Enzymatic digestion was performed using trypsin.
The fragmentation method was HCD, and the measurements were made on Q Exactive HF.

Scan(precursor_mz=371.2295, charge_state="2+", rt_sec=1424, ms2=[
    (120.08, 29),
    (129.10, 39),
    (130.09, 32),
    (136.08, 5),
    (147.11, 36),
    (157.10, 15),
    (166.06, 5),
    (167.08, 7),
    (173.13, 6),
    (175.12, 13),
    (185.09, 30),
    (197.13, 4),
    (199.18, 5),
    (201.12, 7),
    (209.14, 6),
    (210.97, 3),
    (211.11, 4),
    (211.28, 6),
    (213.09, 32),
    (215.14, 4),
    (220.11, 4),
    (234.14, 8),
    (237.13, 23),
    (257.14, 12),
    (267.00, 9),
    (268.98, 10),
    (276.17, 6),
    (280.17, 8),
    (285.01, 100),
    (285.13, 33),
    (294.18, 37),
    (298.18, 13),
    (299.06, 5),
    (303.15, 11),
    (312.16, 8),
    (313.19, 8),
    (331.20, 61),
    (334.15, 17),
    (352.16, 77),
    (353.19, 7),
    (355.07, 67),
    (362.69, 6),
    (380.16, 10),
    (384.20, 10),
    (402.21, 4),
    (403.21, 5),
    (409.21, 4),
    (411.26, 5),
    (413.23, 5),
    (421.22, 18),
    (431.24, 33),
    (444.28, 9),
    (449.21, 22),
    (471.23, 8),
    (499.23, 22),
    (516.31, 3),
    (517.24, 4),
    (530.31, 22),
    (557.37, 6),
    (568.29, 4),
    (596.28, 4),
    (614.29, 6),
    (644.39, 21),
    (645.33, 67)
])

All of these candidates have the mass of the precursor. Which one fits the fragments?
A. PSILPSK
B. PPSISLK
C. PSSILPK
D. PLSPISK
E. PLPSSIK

A
b and y ions matched in the spectrum: 9 for A, 2 for B, 4 for C, 5 for D and 2 for E.

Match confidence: 0.98
Peak assignments: 147.11 is y1 +K, 234.14 is y2 +S, 331.20 is y3 +P, 444.28 is y4 +L, 557.37 is y5 +I, 644.39 is y6 +S, 185.09 is b2 +PS, 298.18 is b3 +I, 411.26 is b4 +L, 129.10 is y1-H2O, 130.09 is y1-NH3, 313.19 is y3-H2O, 167.08 is b2-H2O, 280.17 is b3-H2O, 157.10 is a2